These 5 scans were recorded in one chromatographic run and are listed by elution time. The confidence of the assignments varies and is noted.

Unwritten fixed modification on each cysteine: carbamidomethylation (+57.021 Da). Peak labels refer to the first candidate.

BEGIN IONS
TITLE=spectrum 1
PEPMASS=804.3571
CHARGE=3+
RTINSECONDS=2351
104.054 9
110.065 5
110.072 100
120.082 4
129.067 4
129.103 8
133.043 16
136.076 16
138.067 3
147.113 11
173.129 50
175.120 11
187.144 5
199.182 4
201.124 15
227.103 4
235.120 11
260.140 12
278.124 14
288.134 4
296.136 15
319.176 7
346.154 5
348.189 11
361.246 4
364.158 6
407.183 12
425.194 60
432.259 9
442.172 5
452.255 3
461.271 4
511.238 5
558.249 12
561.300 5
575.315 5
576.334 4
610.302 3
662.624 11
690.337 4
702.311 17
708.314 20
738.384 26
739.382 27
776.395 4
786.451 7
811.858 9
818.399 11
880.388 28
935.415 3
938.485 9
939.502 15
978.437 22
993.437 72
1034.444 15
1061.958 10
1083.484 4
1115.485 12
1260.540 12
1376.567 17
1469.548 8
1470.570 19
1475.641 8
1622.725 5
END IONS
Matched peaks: no assignments
Matches: unidentified
Neutral mass: 2410.049 Da

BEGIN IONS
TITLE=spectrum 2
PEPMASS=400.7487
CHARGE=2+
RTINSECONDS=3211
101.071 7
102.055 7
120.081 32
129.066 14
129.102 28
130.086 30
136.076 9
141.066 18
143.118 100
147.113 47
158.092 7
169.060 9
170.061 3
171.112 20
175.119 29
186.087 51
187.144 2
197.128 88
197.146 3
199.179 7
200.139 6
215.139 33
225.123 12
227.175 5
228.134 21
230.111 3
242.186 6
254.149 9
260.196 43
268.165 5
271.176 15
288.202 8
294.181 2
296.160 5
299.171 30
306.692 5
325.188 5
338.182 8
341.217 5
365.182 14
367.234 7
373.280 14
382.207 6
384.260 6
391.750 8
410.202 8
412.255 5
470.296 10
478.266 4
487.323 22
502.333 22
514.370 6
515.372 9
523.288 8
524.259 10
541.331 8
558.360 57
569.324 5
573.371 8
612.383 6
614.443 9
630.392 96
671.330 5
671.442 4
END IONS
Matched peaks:
* 147.113 = y1 +K
* 260.196 = y2 +L
* 373.280 = y3 +I
* 487.323 = y4 +N
* 558.360 = y5 +A
* 671.442 = y6 +L
* 129.102 = y1-H2O
* 130.086 = y1-NH3
* 242.186 = y2-H2O
* 470.296 = y4-NH3
* 541.331 = y5-NH3
* 225.123 = b2-H2O
* 296.160 = b3-H2O
* 410.202 = b4-H2O
* 523.288 = b5-H2O
* 102.055 = a1
* 215.139 = a2
* 299.171 = LAN internal
* 341.217 = NIL internal
* 412.255 = LANI internal
Matches:
  ELANILK	very likely, 90%
Mods: none
Neutral mass: 799.483 Da

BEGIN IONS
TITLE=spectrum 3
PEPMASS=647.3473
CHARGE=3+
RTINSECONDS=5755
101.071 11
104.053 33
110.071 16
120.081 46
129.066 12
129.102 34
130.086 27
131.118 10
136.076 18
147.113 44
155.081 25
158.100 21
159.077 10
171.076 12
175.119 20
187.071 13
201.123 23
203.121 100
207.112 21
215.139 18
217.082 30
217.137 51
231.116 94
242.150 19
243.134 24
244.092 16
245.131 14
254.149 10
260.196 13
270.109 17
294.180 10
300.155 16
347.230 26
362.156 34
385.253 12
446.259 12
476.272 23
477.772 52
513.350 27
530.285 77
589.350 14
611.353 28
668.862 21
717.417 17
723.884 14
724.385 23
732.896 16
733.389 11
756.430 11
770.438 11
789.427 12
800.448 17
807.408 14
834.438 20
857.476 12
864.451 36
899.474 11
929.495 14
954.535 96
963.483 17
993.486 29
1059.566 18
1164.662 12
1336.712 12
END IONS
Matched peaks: no assignments
Matches: no peptide assigned
Neutral mass: 1939.020 Da

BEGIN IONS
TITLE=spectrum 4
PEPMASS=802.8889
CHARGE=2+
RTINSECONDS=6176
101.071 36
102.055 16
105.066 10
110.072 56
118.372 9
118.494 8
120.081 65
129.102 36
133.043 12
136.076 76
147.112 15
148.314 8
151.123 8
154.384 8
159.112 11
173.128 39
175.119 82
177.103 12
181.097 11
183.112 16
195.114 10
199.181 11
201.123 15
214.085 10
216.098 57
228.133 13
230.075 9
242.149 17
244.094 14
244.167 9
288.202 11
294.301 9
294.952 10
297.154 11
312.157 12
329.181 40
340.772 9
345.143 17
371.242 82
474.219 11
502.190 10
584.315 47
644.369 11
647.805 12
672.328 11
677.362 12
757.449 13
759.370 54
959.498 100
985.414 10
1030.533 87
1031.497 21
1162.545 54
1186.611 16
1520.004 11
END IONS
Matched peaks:
* 175.119 = y1 +R
* 371.242 = y3 +PV
* 759.370 = y6 +SWD
* 959.498 = y8 +TV
* 1030.533 = y9 +A
* 201.123 = b2 +VT
* 183.112 = b2-H2O
* 312.157 = b3-H2O
* 173.128 = a2
* 345.143 = TEN internal
* 102.055 = imm(E)
Matches:
  VTENMATVSWDPVR	very likely, 90%
Mods: none
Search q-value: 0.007
Neutral mass: 1603.763 Da

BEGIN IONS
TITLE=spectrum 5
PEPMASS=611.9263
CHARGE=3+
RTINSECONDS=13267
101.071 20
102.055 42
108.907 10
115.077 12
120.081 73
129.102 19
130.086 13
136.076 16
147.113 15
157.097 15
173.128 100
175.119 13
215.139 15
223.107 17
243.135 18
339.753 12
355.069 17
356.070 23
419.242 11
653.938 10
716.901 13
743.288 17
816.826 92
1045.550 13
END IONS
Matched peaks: no assignments
Matches: no reliable match
Neutral mass: 1832.757 Da

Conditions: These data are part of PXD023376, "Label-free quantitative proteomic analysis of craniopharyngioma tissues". Material from Homo sapiens was analysed. Label-free proteomic comparison of the two craniopharyngioma subtypes, adamantinomatous (ACP) and papillary (PCP), using frozen tumor tissue. Six ACP and six PCP tumors were each analysed by single-run LC-MS/MS to find subtype-associated protein changes. Sample conditions: material: tumor tissue; clinical group: adamantinomatous craniopharyngioma. The sample was digested using trypsin. Fragmentation was carried out by HCD, with Q Exactive Plus as the instrument.